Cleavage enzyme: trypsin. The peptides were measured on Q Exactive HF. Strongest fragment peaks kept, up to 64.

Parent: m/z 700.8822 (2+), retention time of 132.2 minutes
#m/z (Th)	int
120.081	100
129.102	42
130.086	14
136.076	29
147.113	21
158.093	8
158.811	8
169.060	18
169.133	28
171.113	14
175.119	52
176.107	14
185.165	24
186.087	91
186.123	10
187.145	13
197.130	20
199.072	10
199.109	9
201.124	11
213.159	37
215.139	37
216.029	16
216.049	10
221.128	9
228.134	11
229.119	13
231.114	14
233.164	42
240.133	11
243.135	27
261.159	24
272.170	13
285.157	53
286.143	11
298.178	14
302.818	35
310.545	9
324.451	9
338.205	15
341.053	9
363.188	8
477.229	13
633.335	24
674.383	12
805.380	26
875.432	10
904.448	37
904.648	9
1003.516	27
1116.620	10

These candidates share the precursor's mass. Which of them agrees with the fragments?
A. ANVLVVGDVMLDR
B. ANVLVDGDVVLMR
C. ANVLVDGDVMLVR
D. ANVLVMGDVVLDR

ANVLVVGDVMLDR, choice A. The b and y ion matches total 8 for A, 6 for B, 6 for C and 6 for D.

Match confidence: 99%
Peak labels: 158.093 [a2], 169.060 [b2-NH3], 175.119 [y1], 186.087 [b2], 285.157 [b3], 633.335 [y5], 805.380 [y7], 904.448 [y8], 1003.516 [y9], 1116.620 [y10]